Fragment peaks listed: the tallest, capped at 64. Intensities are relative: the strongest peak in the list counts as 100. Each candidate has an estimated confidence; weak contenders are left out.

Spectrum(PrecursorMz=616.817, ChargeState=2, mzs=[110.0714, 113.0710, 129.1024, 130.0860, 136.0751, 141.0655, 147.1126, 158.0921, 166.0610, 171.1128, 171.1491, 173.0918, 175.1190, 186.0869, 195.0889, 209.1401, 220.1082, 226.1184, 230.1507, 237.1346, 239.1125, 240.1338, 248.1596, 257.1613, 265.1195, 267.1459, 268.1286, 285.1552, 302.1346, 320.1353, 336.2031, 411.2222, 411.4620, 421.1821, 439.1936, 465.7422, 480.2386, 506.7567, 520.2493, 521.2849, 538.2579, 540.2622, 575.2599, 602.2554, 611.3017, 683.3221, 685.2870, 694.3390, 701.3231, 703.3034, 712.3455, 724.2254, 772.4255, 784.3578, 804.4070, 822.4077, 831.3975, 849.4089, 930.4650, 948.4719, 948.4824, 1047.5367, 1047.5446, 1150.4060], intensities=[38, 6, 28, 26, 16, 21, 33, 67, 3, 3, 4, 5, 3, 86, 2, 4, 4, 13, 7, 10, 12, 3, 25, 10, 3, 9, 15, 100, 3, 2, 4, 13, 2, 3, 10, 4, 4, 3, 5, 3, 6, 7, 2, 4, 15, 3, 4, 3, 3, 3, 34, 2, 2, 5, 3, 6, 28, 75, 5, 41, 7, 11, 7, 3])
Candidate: NAVVHTAEYTK
Certainty: 0.99
Could also be: none in contention
Formula: C54H85N15O18
Monoisotopic mass: 1231.6197 Da
Intensity explained: 80%
Protein: Uncharacterized protein (DASC09_054980, A0AAV5QUH3)
Position in protein: 103-113
Residues the ladder does not order: N1-A2
Fragment assignments: H immonium (110.0714), y1-H2O (129.1024), y1-NH3 (130.0860), Y immonium (136.0751), y1 (147.1126), a2 (158.0921), int AV (171.1128), int TA (173.0918), b2 (186.0869), int VH-CO (209.1401), y2-H2O (230.1507), int VH (237.1346), int HT (239.1125), y2 (248.1596), a3 (257.1613), int YT (265.1195), b3-H2O (267.1459), b3-NH3 (268.1286), b3 (285.1552), int TAE (302.1346), int VVH (336.2031), y3 (411.2222), int HTAE (439.1936), b5 (521.2849), y4 (540.2622), y5 (611.3017), y6-H2O (694.3390), y6 (712.3455), b8 (822.4077), y7-H2O (831.3975), y7 (849.4089), y8-H2O (930.4650), y8 (948.4824), y9 (1047.5446)

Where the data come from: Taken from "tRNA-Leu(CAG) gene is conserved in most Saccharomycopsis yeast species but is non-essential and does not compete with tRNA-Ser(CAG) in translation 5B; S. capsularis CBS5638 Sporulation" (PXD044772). The sample analysed here came from Saccharomycopsis capsularis. Experimental condition: strain: CBS5638; material: cells; treatment: sporulation; time: 24 days; medium: YM agar. Proteins were proteolysed with trypsin. Data were collected on Q Exactive. Where isotope peaks gave a fragment's charge, it was converted to its singly charged m/z.